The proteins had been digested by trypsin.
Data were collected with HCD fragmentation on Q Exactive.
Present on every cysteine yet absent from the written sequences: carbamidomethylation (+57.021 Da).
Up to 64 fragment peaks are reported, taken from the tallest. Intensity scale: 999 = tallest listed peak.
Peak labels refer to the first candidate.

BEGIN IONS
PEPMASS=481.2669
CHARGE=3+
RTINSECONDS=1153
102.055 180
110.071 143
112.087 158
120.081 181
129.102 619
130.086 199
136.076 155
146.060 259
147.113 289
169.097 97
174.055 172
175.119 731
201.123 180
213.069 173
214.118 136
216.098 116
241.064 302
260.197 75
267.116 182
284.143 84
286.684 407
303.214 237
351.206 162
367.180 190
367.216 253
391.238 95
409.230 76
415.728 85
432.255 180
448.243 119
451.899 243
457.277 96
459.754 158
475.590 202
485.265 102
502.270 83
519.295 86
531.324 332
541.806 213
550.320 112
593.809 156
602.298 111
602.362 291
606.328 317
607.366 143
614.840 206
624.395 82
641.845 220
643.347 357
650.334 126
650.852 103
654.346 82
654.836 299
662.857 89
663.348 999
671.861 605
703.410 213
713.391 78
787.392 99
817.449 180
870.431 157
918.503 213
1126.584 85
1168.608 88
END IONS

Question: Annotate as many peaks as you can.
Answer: 175.119 is y1 +R; 286.684 is y4 2+ +LQR; 351.206 is y5 2+ +E; 415.728 is y6 2+ +E; 550.320 is y8 2+ +LR; 367.216 is y8 3+; 614.840 is y9 2+ +E; 671.861 is y10 2+ +N; 448.243 is y10 3+; 214.118 is b2 +VN; 870.431 is b7; 485.265 is y7-NH3 2+; 541.806 is y8-NH3 2+; 606.328 is y9-NH3 2+; 662.857 is y10-H2O 2+; 663.348 is y10-NH3 2+; 475.590 is p-NH3 3+; 102.055 is E immonium; 112.087 is R-NH3 immonium

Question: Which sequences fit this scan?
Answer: VNELREELQRR (very high)